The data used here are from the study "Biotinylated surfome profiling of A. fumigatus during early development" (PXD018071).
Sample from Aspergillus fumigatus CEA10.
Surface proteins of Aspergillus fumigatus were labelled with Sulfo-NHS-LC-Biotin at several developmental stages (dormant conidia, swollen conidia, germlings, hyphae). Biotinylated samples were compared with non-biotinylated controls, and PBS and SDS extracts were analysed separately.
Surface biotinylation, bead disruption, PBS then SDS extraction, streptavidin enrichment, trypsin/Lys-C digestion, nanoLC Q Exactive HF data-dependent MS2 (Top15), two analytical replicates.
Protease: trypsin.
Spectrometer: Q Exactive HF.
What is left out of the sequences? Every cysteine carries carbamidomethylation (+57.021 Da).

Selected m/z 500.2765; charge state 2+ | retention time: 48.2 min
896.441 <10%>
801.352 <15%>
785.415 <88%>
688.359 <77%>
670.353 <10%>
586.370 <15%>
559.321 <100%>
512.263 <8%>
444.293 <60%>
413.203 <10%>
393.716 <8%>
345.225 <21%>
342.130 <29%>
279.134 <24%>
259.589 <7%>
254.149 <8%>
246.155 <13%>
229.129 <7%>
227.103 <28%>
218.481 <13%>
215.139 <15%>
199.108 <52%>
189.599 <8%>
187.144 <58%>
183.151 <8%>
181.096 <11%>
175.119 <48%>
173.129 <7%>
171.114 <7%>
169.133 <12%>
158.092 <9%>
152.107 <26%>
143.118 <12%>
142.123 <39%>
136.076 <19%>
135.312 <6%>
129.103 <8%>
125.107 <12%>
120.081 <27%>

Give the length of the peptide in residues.
9 amino acid residues.

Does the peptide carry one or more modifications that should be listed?
Modifications to report: none.

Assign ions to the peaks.
143.118 internal-VA-CO
158.092 y1-NH3
171.114 internal-VA
175.119 y1
181.096 internal-TP-H2O
187.144 a2
199.108 internal-TP
215.139 b2
227.103 internal-PE
229.129 y2-NH3
246.155 y2
342.130 internal-PED
345.225 y3
444.293 y4
559.321 y5
670.353 y6-H2O
688.359 y6
785.415 y7

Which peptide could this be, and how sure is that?
1. LTPEDVVAR	secure

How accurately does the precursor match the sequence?
Compared with the calculated m/z (500.2771), the error amounts to -1.2 ppm.

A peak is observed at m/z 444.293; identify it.
The ion y4 accounts for m/z 444.293: the last 4 residues (VVAR), charge 1+.